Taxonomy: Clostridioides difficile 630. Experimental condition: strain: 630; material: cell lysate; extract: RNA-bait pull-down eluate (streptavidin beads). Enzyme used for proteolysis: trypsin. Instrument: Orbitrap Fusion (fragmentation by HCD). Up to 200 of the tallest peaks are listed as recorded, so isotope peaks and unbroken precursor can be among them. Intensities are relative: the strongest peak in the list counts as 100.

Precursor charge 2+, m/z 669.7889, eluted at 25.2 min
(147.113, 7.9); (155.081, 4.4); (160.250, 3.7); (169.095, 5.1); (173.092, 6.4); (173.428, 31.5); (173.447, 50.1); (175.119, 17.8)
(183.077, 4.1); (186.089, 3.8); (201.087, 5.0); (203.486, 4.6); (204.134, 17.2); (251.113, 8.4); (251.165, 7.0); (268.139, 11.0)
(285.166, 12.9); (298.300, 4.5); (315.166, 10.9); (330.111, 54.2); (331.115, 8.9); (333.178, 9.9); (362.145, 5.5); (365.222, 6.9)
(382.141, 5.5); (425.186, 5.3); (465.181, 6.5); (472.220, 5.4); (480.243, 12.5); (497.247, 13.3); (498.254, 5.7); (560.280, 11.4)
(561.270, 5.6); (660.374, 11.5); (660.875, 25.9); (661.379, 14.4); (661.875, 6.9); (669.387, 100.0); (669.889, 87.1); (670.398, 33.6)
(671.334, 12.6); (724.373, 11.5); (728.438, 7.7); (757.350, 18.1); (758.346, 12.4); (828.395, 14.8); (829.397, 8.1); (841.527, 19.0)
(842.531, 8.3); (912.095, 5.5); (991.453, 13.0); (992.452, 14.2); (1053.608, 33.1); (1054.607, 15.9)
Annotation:
m/z 147.113: y1
m/z 204.134: y2
m/z 333.178: y3
m/z 480.243: y4
m/z 757.350: y6
m/z 828.395: y7
m/z 991.453: y8
m/z 201.087: b2
m/z 315.166: y3-18
m/z 183.077: b2-18
m/z 330.111: b3-18
m/z 173.092: a2
m/z 382.141: internal AM(+15.99)Y
m/z 331.115: b3-18+i
m/z 829.397: y7+i
m/z 992.452: y8+i
Peptide call: EAM(+15.99)YAYNFEGK
Confidence: 99%
PTMs: oxidation on M3 | Formula: C60H83N13O20S | Calculated monoisotopic mass: 1337.5598 Da | Mass error: +2.6 ppm | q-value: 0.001 | Protein: UTP--glucose-1-phosphate uridylyltransferase (gtaB1, Q180Y5) | Residues: 242-252 | Protein's organism: Clostridioides difficile | Order not shown by the fragments: E1-A2, Y6-N7